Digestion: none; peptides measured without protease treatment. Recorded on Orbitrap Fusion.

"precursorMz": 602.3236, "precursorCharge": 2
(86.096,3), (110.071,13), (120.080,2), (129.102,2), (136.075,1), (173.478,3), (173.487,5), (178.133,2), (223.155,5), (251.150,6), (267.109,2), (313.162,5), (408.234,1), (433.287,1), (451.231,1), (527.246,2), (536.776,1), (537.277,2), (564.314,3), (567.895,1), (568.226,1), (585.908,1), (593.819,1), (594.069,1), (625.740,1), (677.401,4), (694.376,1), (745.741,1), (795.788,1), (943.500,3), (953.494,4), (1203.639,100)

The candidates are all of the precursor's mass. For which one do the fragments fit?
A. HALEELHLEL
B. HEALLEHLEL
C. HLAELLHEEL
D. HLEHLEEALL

Chosen: C (HLAELLHEEL). Matched ions (b and y): 3 for A, 5 for B, 8 for C and 3 for D.

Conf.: 0.99
Assigned peaks:
86.096  imm. L/I
110.071  imm. H
223.155  a2
251.150  b2
451.231  b4
527.246  y4
536.776  b9++
564.314  b5
677.401  b6
943.500  b8
953.494  y8
1203.639  parent